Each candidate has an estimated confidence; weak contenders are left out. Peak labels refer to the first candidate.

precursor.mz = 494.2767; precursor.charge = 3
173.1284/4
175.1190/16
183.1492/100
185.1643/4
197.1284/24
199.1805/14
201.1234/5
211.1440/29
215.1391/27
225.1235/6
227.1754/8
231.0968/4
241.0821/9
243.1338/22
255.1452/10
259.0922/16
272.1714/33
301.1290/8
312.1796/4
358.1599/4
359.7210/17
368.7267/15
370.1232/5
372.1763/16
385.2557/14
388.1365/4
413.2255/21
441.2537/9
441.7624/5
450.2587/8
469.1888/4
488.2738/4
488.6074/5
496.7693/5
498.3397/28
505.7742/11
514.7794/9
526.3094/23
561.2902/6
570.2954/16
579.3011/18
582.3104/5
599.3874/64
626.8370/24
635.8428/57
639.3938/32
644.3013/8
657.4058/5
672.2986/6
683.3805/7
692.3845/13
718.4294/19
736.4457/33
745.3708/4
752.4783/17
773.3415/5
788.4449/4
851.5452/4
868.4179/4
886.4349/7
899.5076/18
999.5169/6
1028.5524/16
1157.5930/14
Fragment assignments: 175.1190 -> y1, 183.1492 -> a2, 197.1284 -> int(TL-H2O), 199.1805 -> int(IL-CO), 211.1440 -> b2, 215.1391 -> int(TL), 225.1235 -> int(LE-H2O), 227.1754 -> int(IL), 231.0968 -> int(EE-CO), 241.0821 -> int(EE-H2O), 243.1338 -> int(LE), 255.1452 -> y2-NH3, 259.0922 -> int(EE), 272.1714 -> y2, 301.1290 -> int(YH), 359.7210 -> y6-H2O^2, 368.7267 -> y6^2, 372.1763 -> int(LEE), 385.2557 -> y3, 441.2537 -> y7-H2O^2, 450.2587 -> y7^2, 488.2738 -> prec-H2O^3, 488.6074 -> prec-H2O^3 isotope, 498.3397 -> y4, 505.7742 -> y8-H2O^2, 514.7794 -> y8^2, 570.2954 -> y9-H2O^2, 579.3011 -> y9^2, 582.3104 -> b5, 599.3874 -> y5, 626.8370 -> y10-H2O^2, 635.8428 -> y10^2, 683.3805 -> y11-H2O^2, 692.3845 -> y11^2, 718.4294 -> y6-H2O, 736.4457 -> y6, 745.3708 -> b6, 899.5076 -> y7, 1028.5524 -> y8, 1157.5930 -> y9
Candidate: PILEEYHTLIPR
Conf.: 0.99
Elemental formula: C69H109N17O19; Error: -0.2 ppm; Matched intensity: 80%; Backbone bonds with an ion: 11 of 11; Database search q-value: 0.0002; Neutral mass: 1479.808 Da; Order not shown by the fragments: none

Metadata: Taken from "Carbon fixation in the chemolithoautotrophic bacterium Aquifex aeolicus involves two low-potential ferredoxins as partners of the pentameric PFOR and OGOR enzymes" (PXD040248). Sample species: Aquifex aeolicus. Recorded for this sample: strain: VF5; material: cells; medium: SME mineral medium with thiosulfate under H2/CO2; time: late exponential phase; extract: total protein extract (5% SDS), S-Trap digestion. Proteins were cut into peptides with trypsin. Tandem mass spectra were obtained on Q Exactive by means of HCD fragmentation.